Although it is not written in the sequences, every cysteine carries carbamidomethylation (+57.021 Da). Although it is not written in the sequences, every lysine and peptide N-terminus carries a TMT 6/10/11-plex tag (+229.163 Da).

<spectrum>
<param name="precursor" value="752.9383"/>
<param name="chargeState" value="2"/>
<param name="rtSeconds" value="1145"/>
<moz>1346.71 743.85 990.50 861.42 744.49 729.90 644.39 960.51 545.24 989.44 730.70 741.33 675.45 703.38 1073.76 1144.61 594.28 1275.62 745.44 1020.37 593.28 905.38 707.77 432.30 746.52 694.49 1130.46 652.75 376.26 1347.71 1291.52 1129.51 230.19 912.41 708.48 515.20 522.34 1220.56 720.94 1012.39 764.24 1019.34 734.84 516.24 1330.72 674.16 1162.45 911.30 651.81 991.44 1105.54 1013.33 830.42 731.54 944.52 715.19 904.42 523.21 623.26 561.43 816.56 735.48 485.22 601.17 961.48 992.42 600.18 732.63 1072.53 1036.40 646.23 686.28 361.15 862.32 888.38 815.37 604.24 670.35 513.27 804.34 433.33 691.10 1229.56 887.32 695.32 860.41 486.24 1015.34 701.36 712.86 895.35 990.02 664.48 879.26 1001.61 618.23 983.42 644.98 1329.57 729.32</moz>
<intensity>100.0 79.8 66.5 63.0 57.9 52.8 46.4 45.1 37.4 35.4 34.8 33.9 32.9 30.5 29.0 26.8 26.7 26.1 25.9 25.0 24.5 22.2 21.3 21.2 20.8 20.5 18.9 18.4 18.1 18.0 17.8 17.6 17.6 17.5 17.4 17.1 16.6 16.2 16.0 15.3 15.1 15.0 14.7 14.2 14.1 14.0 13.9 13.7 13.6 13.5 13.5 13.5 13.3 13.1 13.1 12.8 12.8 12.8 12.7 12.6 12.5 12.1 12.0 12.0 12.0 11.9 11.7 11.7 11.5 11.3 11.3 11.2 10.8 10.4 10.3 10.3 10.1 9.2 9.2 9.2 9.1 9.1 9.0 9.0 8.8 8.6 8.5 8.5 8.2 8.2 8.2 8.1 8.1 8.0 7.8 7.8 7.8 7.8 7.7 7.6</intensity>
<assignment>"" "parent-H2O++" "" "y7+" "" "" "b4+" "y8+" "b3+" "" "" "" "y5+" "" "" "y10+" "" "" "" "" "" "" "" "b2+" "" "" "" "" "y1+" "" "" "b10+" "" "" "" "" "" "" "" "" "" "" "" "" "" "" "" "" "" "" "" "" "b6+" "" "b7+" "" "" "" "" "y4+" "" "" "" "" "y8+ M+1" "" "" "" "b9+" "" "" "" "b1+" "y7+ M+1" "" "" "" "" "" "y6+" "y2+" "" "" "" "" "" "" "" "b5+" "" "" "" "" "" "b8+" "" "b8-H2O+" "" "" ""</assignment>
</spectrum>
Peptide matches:
1. MALVGENGAGK, probability 0.99
Modifications: only the fixed ones | Chemical formula: C59[13C]8H115N15[15N]2O19S | Calculated monoisotopic mass: 1503.8485 Da | Backbone bonds with an ion: 10 of 10 | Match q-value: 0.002

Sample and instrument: Material from Escherichia coli was analysed. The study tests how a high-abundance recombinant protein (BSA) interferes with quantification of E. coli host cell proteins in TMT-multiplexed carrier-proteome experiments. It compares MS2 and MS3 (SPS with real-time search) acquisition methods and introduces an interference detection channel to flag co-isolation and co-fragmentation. Sample details: strain: DH5-alpha; material: cell lysate digest; medium: LB broth. Digested with trypsin. Fragmentation by CID; spectra measured on Orbitrap Fusion. Expect fragment mass errors of up to 0.5 m/z.